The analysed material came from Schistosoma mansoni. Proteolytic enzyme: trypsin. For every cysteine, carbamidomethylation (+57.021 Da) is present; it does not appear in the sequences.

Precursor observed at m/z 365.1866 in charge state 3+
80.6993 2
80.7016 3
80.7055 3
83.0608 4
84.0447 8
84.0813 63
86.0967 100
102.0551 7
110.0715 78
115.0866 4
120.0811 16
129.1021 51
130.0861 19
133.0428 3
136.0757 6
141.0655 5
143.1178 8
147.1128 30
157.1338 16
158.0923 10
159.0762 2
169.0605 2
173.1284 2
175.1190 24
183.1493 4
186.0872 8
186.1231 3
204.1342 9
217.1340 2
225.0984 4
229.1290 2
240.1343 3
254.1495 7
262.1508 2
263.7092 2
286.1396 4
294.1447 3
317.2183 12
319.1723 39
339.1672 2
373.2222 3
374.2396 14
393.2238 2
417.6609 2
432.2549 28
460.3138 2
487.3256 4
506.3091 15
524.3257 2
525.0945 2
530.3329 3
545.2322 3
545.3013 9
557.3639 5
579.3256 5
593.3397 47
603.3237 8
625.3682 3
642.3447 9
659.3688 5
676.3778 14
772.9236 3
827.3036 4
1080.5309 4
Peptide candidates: {"CEKPFLGSR": "high, 99%"}
Modified residues: only the fixed ones
Theoretical neutral mass: 1092.5386 Da
Precursor error: -0.6 ppm
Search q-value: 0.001
From protein: LIM domain-containing protein (A0A3Q0KRT5)
Location: 253-261
Organism: Schistosoma mansoni
Precursor neutral mass: 1092.538 Da
Order not shown by the fragments: C1-K3
Fragment matches: immonium L/I (86.0967), immonium K-NH3 (84.0813), y3 (319.1723), y4 (432.2549), y1 (175.1190), immonium F (120.0811), y6 (676.3778), y1-NH3 (158.0923), immonium E-H2O (84.0447), immonium E (102.0551), y5 (579.3256), internal KPF (373.2222), a1 (133.0428), y2 (262.1508)